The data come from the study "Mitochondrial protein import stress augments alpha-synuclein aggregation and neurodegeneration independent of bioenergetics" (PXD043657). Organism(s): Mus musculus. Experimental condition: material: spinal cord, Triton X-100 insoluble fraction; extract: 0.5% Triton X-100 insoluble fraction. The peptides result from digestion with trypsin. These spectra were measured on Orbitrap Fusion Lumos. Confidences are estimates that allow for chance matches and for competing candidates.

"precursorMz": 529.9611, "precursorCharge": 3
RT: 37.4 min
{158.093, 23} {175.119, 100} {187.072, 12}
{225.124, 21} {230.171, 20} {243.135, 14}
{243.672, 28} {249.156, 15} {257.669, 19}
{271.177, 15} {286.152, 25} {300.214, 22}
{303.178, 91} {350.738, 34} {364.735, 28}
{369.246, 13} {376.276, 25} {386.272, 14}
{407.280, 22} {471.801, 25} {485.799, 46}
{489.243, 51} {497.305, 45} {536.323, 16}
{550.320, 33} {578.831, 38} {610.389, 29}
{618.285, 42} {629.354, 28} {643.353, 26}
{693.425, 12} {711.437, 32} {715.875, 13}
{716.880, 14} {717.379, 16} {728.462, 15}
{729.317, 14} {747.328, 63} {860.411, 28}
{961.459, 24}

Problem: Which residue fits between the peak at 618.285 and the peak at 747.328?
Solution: The gap comes to 129.043. The residue that fits is glutamate (E), residue mass 129.043.

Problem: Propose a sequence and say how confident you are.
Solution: [TMT6plex]-RQITIEEGEQR, 0.99

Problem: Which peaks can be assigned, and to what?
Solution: 175.119 (y1) | 303.178 (y2) | 489.243 (y4) | 618.285 (y5) | 747.328 (y6) | 860.411 (y7) | 961.459 (y8) | 386.272 (b1) | 257.669 (b2++) | 728.462 (b4) | 364.735 (b4++) | 485.799 (b6++) | 550.320 (b7++) | 578.831 (b8++) | 643.353 (b9++) | 158.093 (y1-NH3) | 286.152 (y2-NH3) | 729.317 (y6-H2O) | 497.305 (b2-NH3) | 249.156 (b2-NH3++) | 610.389 (b3-NH3) | 711.437 (b4-NH3) | 187.072 (int EG) | 225.124 (int IE-H2O) | 243.135 (int IE) | 230.171 (intact tag)

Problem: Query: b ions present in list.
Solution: b1, b2, b4, b6, b7, b8 and b9.

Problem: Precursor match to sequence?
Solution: The mass error is +2.2 ppm, as the calculated m/z is 529.9599.

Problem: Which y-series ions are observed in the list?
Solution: y1, y2, y4, y5, y6, y7 and y8.